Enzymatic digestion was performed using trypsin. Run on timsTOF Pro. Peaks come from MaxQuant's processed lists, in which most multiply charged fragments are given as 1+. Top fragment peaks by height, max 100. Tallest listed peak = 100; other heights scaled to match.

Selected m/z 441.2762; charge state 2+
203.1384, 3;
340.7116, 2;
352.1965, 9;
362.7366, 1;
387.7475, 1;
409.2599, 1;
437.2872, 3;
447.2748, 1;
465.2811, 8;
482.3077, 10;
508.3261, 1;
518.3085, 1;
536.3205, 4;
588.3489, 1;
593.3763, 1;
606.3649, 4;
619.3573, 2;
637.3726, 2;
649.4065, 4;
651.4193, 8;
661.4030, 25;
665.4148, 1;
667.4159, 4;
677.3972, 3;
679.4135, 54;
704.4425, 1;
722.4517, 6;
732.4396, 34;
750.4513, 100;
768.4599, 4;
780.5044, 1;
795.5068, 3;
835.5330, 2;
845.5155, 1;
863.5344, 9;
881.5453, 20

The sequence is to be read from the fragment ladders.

Precursor m/z 441.2762 at 2+ works out to 880.538 Da neutral mass.

We read the y series from the C-terminus, starting from water plus a proton (19.018):
y2 203.1384: +184.1206 = a gap (could be A + L/I, in either order)
y? 667.4159: +464.2775 = a stretch of undetermined residues
y? 780.5044: +113.0885 = L/I
Gap between the last y ion and the whole peptide (MH+): 101.04 = T

b ladder as read from the N-terminus, with a proton (1.007) as the base:
b? 352.1965: +351.1892 = a stretch of undetermined residues
b? 465.2811: +113.0846 = L/I
b? 679.4135: +214.1324 = a gap (could be L/I + T, in either order)
b? 750.4513: +71.0378 = A
Taking water and the last b ion from MH+ leaves 113.08 = L/I

From b 352.1965, y 667.4159 and the neutral mass: 137.06 = H

Together the steps give TLHL[gap 214.1324]AL, with each open stretch written as its mass. Any L could be I.

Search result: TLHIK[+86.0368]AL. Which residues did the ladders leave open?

K[+86.0368] accounts for the 214.1324 gap (calc. 214.132).
Its calculated mass is 880.538 Da, and the precursor gives 880.538.

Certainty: probable, 90%
Identified fragments: 203.1384 (y2); 352.1965 (b3); 437.2872 (a4); 447.2748 (b4-H2O); 465.2811 (b4); 536.3205 (internal HIK[+86.0368]A); 651.4193 (a5); 661.4030 (b5-H2O); 667.4159 (y5); 679.4135 (b5); 722.4517 (a6); 732.4396 (b6-H2O); 750.4513 (b6); 780.5044 (y6); 881.5453 (precursor)